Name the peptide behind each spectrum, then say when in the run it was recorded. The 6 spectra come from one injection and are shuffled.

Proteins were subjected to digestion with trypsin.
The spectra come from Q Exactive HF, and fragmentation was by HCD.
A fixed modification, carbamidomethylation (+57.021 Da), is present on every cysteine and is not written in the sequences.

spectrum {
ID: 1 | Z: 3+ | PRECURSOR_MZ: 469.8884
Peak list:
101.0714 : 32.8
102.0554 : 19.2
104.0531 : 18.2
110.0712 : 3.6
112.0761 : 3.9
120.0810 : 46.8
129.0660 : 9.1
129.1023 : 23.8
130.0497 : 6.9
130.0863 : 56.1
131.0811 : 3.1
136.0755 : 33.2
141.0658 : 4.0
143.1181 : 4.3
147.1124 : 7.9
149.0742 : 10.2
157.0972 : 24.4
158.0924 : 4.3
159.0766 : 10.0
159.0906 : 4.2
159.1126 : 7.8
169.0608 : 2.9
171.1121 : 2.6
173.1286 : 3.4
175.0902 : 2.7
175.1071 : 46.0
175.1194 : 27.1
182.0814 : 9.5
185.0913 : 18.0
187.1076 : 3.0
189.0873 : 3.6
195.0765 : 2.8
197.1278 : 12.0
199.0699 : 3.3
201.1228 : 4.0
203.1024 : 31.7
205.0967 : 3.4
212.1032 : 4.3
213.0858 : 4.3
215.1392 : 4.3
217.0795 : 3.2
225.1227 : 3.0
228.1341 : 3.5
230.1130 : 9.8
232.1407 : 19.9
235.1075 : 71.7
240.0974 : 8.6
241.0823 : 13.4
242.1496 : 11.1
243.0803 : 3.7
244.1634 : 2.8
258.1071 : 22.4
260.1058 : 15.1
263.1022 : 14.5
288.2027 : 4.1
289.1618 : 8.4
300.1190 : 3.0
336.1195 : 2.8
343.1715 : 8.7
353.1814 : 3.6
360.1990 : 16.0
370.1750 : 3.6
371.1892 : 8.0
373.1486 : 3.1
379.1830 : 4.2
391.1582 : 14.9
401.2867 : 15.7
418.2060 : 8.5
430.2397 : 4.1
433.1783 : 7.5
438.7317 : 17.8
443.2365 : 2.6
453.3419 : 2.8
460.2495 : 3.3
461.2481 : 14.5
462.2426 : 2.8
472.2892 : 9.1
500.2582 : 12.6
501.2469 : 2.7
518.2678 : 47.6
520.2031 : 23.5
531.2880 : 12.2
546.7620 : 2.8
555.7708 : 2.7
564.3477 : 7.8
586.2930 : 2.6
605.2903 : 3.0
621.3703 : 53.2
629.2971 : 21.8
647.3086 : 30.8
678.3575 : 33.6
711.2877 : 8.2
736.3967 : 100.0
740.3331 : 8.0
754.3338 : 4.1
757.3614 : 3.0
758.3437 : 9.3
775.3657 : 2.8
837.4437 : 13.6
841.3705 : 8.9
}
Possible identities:
* DFQELQEGTQGR, probability 0.99
Peaks accounted for: 101.0714 = Q immonium | 102.0554 = E immonium | 120.0810 = F immonium | 158.0924 = y1-NH3+ | 175.1194 = y1+ | 232.1407 = y2+ | 235.1075 = a2+ | 263.1022 = b2+ | 343.1715 = y3-NH3+ | 353.1814 = QEL-H2O internal | 360.1990 = y3+ | 371.1892 = QEL internal | 373.1486 = b3-H2O+ | 379.1830 = y7-H2O++ | 391.1582 = b3+ | 443.2365 = y4-H2O+ | 461.2481 = y4+ | 500.2582 = y5-H2O+ | 501.2469 = y5-NH3+ | 518.2678 = y5+ | 520.2031 = b4+ | 629.2971 = y6-H2O+ | 647.3086 = y6+ | 757.3614 = y7-H2O+ | 758.3437 = y7-NH3+ | 775.3657 = y7+
RT (min): 54.5

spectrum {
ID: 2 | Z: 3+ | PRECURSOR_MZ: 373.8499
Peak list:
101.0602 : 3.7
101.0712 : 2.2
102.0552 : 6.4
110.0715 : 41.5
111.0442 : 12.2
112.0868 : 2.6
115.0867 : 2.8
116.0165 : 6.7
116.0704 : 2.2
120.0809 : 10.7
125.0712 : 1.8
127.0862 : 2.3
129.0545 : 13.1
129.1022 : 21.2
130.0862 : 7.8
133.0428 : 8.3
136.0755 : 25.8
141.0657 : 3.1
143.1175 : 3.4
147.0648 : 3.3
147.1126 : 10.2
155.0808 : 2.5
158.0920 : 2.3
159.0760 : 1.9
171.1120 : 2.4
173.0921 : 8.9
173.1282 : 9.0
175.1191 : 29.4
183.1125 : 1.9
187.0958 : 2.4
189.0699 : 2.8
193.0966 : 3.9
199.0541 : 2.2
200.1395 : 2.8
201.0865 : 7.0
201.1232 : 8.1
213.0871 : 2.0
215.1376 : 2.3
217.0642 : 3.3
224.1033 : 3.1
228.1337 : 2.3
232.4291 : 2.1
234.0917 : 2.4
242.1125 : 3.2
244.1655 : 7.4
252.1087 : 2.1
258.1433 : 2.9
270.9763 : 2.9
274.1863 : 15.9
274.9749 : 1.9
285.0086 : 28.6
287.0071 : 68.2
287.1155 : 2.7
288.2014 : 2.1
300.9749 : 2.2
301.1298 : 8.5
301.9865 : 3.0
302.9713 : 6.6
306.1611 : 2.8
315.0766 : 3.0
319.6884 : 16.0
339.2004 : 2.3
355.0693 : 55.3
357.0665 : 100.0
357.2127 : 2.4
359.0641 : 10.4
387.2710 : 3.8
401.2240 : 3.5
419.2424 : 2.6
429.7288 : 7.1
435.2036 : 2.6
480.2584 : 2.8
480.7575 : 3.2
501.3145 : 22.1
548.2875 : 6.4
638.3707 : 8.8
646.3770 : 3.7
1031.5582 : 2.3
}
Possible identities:
* CTGYHNIVR, probability 0.99
Peaks accounted for: 110.0715 = H immonium | 112.0868 = R-NH3 immonium | 133.0428 = a1+ | 136.0755 = Y immonium | 158.0920 = y1-NH3+ | 175.1191 = y1+ | 234.0917 = a2+ | 274.1863 = y2+ | 319.6884 = y5++ | 387.2710 = y3+ | 401.2240 = y6++ | 429.7288 = y7++ | 480.2584 = y8++ | 480.7575 = y8++ iso1 | 501.3145 = y4+ | 638.3707 = y5+
RT (min): 29.7

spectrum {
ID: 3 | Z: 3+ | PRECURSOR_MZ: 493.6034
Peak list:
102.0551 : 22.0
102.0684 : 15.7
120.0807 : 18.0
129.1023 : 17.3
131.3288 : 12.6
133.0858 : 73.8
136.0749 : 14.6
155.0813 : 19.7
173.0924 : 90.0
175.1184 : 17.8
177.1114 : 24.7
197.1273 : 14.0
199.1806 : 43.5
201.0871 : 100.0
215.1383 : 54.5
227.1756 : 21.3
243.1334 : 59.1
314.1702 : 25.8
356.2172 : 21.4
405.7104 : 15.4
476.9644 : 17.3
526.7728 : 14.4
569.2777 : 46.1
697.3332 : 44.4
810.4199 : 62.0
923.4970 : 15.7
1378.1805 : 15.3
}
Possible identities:
* AELLEILQDAHAR, probability 0.99
Peaks accounted for: 102.0551 = E immonium | 173.0924 = a2+ | 175.1184 = y1+ | 199.1806 = LL-CO internal | 201.0871 = b2+ | 215.1383 = EL-CO internal | 227.1756 = LL internal | 243.1334 = EL internal | 314.1702 = b3+ | 356.2172 = ELL internal | 405.7104 = y7++ | 526.7728 = y9++ | 569.2777 = y5+ | 697.3332 = y6+ | 810.4199 = y7+ | 923.4970 = y8+
RT (min): 122.3

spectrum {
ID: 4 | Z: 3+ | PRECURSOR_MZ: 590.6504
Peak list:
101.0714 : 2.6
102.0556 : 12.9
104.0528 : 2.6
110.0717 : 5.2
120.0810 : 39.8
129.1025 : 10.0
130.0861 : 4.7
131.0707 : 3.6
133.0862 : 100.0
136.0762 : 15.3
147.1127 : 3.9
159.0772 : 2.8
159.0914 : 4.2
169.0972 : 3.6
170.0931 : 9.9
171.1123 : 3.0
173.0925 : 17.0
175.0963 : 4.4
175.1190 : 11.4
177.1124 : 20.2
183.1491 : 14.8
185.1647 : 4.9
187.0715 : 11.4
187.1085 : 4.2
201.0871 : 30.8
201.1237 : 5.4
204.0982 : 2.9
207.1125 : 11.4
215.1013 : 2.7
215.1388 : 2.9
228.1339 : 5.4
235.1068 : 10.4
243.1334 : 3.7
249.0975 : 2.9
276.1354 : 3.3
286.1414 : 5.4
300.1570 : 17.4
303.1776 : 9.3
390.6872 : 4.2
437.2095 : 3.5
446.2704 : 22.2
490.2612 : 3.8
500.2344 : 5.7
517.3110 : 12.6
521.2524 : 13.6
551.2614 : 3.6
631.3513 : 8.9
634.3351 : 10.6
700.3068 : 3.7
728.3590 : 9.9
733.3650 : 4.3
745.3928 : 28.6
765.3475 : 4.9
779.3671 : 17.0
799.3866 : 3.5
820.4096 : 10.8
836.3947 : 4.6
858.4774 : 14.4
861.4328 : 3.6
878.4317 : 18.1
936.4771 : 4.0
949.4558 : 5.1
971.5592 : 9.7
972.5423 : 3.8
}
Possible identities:
* AEVGEVDVLINNAGITR, probability 0.99
Peaks accounted for: 102.0556 = E immonium | 173.0925 = a2+ | 175.1190 = y1+ | 201.0871 = b2+ | 286.1414 = EVG internal | 300.1570 = b3+ | 446.2704 = y4+ | 517.3110 = y5+ | 631.3513 = y6+ | 700.3068 = b7+ | 728.3590 = y7-NH3+ | 745.3928 = y7+ | 799.3866 = b8+ | 858.4774 = y8+ | 971.5592 = y9+
RT (min): 114.6

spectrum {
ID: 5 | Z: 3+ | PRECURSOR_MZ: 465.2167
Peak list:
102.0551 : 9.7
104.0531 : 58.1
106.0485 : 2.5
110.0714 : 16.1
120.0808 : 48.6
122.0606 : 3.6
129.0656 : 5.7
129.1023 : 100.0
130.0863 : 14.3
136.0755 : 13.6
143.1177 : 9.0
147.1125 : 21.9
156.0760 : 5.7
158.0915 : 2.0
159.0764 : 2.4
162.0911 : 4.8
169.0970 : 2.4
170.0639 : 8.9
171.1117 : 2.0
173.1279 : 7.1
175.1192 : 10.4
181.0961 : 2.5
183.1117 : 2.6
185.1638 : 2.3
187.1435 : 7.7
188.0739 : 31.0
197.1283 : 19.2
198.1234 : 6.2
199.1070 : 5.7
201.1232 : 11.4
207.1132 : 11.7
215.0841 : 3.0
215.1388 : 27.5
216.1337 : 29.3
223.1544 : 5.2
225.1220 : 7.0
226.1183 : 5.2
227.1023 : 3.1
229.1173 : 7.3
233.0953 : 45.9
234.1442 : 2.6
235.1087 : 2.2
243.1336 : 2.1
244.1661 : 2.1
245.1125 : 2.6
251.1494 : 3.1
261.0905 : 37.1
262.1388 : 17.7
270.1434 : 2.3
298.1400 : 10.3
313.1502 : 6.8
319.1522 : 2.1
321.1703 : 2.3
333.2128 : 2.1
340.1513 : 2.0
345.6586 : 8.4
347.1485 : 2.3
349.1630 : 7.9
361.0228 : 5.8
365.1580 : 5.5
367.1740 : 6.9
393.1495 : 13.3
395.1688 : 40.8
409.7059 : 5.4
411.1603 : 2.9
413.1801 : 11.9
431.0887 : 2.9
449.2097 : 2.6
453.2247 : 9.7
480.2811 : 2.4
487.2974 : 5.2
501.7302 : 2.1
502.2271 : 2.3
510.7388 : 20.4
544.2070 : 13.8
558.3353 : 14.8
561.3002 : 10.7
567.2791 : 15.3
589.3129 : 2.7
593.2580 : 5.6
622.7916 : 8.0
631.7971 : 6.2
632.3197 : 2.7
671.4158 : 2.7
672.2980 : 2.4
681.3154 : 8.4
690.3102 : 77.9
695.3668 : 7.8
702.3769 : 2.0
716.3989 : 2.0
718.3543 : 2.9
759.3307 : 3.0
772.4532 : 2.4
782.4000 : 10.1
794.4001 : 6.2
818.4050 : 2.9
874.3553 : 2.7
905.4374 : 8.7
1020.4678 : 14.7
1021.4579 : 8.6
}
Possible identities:
* MEIDSKPEAMDK, probability 0.99
Peaks accounted for: 102.0551 = E immonium | 104.0531 = M immonium | 129.1023 = y1-H2O+ | 130.0863 = y1-NH3+ | 147.1125 = y1+ | 233.0953 = a2+ | 245.1125 = y2-NH3+ | 261.0905 = b2+ | 262.1388 = y2+ | 298.1400 = PEA internal | 345.6586 = y6++ | 409.7059 = y7++ | 453.2247 = y8++ | 501.7302 = y9-H2O++ | 502.2271 = y9-NH3++ | 510.7388 = y9++ | 544.2070 = PEAMD internal | 567.2791 = y10++ | 593.2580 = y5+ | 622.7916 = y11-H2O++ | 631.7971 = y11++ | 672.2980 = y6-H2O+ | 690.3102 = y6+ | 818.4050 = y7+ | 905.4374 = y8+ | 1020.4678 = y9+
RT (min): 46.4

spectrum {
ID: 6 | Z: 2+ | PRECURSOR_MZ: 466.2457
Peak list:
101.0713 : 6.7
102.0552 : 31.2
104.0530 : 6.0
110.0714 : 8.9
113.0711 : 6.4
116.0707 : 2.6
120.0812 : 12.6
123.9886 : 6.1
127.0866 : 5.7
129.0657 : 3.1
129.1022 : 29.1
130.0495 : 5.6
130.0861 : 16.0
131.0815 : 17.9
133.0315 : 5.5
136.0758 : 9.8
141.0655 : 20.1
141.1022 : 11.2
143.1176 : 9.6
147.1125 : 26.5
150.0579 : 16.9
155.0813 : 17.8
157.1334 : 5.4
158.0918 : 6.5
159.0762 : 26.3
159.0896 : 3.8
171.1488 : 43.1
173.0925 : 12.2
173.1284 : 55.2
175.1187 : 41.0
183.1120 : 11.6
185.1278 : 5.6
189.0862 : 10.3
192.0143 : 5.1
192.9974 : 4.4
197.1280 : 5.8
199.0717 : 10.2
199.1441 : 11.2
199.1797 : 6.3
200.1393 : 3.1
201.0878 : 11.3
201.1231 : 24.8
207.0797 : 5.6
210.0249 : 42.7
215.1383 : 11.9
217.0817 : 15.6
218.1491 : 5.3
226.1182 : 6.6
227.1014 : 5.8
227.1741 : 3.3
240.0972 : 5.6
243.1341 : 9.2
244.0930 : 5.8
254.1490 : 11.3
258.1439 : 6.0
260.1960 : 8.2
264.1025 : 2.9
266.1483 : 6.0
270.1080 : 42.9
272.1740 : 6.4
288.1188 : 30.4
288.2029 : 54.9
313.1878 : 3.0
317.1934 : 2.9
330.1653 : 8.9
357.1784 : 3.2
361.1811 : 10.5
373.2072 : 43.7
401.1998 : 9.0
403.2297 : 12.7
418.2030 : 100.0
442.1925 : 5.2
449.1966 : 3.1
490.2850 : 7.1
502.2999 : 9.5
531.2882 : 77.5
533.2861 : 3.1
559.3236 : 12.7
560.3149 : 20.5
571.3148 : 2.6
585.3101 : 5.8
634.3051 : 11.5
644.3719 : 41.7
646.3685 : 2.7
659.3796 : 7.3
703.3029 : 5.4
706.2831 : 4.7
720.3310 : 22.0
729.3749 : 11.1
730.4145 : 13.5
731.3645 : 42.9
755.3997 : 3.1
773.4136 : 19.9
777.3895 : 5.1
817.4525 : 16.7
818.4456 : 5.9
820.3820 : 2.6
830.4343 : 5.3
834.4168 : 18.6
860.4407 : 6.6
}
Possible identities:
* ASELLGGER, probability 0.99
Peaks accounted for: 102.0552 = E immonium | 131.0815 = a2+ | 141.0655 = b2-H2O+ | 158.0918 = y1-NH3+ | 159.0762 = b2+ | 175.1187 = y1+ | 244.0930 = GGE internal | 266.1483 = y5++ | 270.1080 = b3-H2O+ | 288.1188 = b3+ | 330.1653 = SEL internal | 357.1784 = LGGE internal | 361.1811 = y3+ | 373.2072 = a4+ | 401.1998 = b4+ | 418.2030 = y4+ | 531.2882 = y5+ | 644.3719 = y6+ | 755.3997 = y7-H2O+ | 773.4136 = y7+ | 860.4407 = y8+
RT (min): 39.0